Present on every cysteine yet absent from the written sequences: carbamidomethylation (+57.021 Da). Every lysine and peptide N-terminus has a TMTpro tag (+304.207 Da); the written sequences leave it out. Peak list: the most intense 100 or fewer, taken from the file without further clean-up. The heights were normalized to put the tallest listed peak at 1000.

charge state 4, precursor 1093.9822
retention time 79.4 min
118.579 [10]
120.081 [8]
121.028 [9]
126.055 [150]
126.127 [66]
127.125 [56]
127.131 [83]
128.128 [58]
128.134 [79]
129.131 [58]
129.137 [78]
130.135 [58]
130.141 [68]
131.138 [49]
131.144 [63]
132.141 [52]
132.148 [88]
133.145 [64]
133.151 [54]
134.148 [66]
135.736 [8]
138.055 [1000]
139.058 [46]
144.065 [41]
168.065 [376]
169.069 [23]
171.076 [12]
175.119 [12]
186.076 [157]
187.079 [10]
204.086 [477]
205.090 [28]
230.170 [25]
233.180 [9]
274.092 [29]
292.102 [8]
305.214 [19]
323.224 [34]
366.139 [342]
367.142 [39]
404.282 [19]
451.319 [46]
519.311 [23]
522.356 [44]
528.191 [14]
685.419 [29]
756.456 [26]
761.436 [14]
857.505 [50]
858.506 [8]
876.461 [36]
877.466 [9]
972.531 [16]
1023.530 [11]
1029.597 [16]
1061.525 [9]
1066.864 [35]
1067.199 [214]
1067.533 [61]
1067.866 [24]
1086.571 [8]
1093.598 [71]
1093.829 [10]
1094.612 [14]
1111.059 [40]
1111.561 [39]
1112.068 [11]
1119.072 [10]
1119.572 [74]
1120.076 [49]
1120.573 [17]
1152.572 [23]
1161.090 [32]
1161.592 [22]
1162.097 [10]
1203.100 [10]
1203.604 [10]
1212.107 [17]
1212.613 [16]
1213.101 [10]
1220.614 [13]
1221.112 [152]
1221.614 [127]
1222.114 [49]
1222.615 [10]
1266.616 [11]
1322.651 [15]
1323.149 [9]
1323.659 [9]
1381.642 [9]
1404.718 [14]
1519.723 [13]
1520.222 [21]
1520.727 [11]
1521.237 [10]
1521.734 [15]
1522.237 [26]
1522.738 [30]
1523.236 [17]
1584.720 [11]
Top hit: not identified
Measured neutral mass: 4371.900 Da

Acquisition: The origin of the sample is Homo sapiens. Cleaved with trypsin. MS2 spectra: HCD, acquired on Orbitrap Exploris 480.